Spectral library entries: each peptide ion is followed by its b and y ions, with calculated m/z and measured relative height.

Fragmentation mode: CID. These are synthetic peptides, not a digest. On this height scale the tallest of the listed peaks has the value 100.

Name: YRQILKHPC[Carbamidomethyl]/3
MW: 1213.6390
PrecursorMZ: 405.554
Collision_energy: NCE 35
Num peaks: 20
179.05 17 y1
224.62 1 b3^2
271.13 1 y4^2
276.10 100 y2
281.16 1 b4^2
320.17 2 b2
327.67 92 y5^2
384.22 33 y6^2
413.16 1 y3
448.23 6 b3
448.24 6 y7^2
470.28 57 b7^2
518.81 8 b8^2
526.30 1 y8^2
541.26 5 y4
561.31 5 b4
654.34 5 y5
674.40 1 b5
802.49 10 b6
939.55 1 b7

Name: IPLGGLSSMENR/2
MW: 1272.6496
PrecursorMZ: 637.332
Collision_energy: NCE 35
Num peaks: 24
211.14 4 b2
289.16 8 y2
324.23 3 b3
362.16 1 y6^2
381.25 2 b4
418.20 2 y3
438.27 7 b5
447.21 1 y8^2
475.72 1 y9^2
532.26 3 y10^2
549.24 3 y4
551.36 7 b6
580.79 100 y11^2
636.28 1 y5
723.31 22 y6
725.42 1 b8
836.39 5 y7
856.46 1 b9
893.41 11 y8
950.44 29 y9
985.50 6 b10
1063.52 18 y10
1099.55 1 b11
1160.57 3 y11

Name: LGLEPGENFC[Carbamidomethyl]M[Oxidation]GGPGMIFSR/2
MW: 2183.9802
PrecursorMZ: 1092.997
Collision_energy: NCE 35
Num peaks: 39
409.22 49 y3
413.24 14 b4
510.29 3 b5
522.30 49 y4
534.75 1 y10^2
567.31 6 b6
614.77 3 y11^2
653.34 16 y5
688.30 3 y12^2
696.36 21 b7
710.37 7 y6
745.32 3 y13^2
807.42 97 y7
809.84 5 y14^2
810.40 13 b8
838.35 10 y15^2
864.44 46 y8
921.46 72 y9
951.40 56 y17^2
957.47 31 b9
1007.94 29 y18^2
1036.46 9 y19^2
1068.50 40 y10
1117.50 9 b10
1228.53 71 y11
1264.53 27 b11
1321.56 11 b12
1375.60 46 y12
1378.58 44 b13
1475.63 5 b14
1489.64 79 y13
1532.65 4 b15
1618.68 11 y14
1663.69 30 b16
1675.70 12 y15
1772.76 100 y16
1776.78 39 b17
1901.80 2 y17
1923.84 18 b18